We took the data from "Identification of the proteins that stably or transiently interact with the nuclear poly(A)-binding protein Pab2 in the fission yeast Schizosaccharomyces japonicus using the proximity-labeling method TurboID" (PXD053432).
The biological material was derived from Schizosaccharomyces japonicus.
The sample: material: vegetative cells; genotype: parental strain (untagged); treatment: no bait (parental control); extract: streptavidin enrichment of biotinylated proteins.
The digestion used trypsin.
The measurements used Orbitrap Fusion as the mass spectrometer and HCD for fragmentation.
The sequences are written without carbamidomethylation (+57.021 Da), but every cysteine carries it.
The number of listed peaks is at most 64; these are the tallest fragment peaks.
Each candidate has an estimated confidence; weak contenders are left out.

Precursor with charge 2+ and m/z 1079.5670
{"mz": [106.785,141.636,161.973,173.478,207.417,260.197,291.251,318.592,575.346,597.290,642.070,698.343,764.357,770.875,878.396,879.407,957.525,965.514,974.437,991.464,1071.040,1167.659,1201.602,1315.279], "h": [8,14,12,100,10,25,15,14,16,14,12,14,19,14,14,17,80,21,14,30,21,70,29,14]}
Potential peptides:
1) DIYKDENLPIPEGVTVDIK (prob. 0.90)
Mods: none | Molecular formula: C97H156N22O33 | Theoretical neutral mass: 2157.1205 Da | Error: -0.5 ppm | Backbone bonds with an ion: 7 of 18 | Organism: Schizosaccharomyces japonicus | Residues the ladder does not order: D1-I2, Y3-E6, P9-I10, P11-V14, T15-D17, I18-K19
Marked peaks: y2 +IK 260.197 | y5 +TVD 575.346 | y9 957.525 | y11 +PI 1167.659 | y17²⁺ 965.514 | b6 764.357 | b7 +N 878.396 | b8 +L 991.464 | b10 +PI 1201.602 | b8-NH3 974.437 | precursor-NH3²⁺ 1071.040